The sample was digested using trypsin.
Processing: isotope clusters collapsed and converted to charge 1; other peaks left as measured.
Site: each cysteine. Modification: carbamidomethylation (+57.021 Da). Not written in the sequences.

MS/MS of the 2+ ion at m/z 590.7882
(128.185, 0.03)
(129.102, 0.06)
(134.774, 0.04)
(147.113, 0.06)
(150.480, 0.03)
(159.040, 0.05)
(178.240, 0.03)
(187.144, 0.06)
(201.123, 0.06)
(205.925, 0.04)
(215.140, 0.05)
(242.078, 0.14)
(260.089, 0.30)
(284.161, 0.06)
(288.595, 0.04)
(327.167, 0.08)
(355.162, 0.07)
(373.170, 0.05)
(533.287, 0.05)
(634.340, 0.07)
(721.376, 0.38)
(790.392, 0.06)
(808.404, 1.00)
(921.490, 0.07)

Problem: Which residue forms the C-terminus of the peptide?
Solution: It is lysine (K).

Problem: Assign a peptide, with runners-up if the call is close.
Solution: (+43.01)-DTLSSTVDTAK
How sure: high, 85%

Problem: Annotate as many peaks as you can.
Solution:
808.404	y8
721.376	y7
260.089	b2
242.078	b2-H2O
634.340	y6
921.490	y9
355.162	b3-H2O
187.144	internal TL-CO
790.392	y8-H2O
147.113	y1
129.102	y1-H2O
201.123	y2-NH3
159.040	b1
533.287	y5
215.140	internal TL
373.170	b3